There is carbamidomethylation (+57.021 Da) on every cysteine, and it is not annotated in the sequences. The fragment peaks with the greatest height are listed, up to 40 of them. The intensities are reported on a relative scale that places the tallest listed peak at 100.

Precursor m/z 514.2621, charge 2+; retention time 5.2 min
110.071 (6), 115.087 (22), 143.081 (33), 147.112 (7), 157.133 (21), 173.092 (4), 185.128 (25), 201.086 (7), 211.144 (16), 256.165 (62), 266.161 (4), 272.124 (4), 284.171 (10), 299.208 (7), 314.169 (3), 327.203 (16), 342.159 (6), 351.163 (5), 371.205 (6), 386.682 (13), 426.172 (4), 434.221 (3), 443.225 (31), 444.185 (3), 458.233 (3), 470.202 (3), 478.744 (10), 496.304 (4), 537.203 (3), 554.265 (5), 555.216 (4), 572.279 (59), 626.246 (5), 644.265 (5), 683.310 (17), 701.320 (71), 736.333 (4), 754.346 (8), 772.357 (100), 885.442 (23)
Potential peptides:
1. AALAEGGSSHK, probability 0.99
From protein: Glycosyltransferase (AXG93_2415s1120, A0A176VVU5)
Organism: Marchantia polymorpha
Stretches of unproven order: none
Peaks accounted for:
ion	m/z
y_1	147.112
y_2	284.171
y_3	371.205
y_4	458.233
y_6	572.279
y_7	701.320
y_7++	351.163
y_8	772.357
y_8++	386.682
y_9	885.442
y_9++	443.225
y_10++	478.744
b_2	143.081
b_3	256.165
b_4	327.203
y_2-H2O	266.161
y_6-H2O	554.265
y_7-H2O	683.310
y_7-H2O++	342.159
y_8-H2O	754.346
y_9-H2O++	434.221
a_2	115.087
a_4	299.208
internal AL-CO	157.133
internal AE-CO	173.092
internal AL	185.128
internal AE	201.086
internal LAE	314.169
immonium H	110.071

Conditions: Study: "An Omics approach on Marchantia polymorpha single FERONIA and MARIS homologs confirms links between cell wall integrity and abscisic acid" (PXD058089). The sample comes from Marchantia polymorpha. The sample: run type: fraction series; material: thallus with rhizoids; pooled conditions: Tak-1, Tak-2, Mpfer-1, Mpmri-1; extract: strong cation exchange fractionation; fraction: SCX fraction 6. Peptides were produced with trypsin as the protease. Precursors were fragmented using HCD; instrument: Q Exactive Plus.